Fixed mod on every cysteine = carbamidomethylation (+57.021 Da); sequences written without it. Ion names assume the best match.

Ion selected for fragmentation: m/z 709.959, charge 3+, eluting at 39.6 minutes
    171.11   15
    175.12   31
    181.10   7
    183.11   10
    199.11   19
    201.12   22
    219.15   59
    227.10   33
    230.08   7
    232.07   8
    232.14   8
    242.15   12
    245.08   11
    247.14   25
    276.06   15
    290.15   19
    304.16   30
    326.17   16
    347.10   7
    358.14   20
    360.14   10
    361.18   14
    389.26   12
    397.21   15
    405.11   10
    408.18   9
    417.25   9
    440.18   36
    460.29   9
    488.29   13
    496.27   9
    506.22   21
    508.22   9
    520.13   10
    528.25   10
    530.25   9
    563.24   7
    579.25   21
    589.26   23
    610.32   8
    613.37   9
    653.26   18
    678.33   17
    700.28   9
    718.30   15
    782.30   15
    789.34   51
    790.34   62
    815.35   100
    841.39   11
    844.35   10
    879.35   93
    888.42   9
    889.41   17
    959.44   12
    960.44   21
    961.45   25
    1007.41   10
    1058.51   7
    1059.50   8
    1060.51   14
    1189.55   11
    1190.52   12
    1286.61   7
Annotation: 175.12 -> y1, 219.15 -> a2, 242.15 -> int. GLA, 247.14 -> b2, 290.15 -> y2, 304.16 -> b3, 347.10 -> int. ACD, 405.11 -> int. CDE, 408.18 -> y7-CH4SO++, 417.25 -> b4, 440.18 -> y7++, 460.29 -> a5, 488.29 -> b5, 506.22 -> y4, 520.13 -> int. CDED, 589.26 -> y5-CH4SO, 653.26 -> y5, 718.30 -> y6-CH4SO, 782.30 -> y6, 815.35 -> y7-CH4SO, 879.35 -> y7, 1007.41 -> b9
Best candidate: FVGLACDEDNQPEM[+15.9949]SEDR (confidence 0.99)
PTMs: oxidation on M14
Organism: Phaeocystis antarctica
Order not shown by the fragments: F1-V2, C6-D9, N10-Q11, S15-E16

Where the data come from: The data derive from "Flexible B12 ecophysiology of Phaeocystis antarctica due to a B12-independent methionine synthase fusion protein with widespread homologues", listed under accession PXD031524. Species: Phaeocystis antarctica. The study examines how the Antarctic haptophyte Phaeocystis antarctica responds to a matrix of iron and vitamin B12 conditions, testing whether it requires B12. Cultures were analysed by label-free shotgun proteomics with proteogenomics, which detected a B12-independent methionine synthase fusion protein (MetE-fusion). The digesting enzyme was trypsin. What were the spectra measured on? Q Exactive.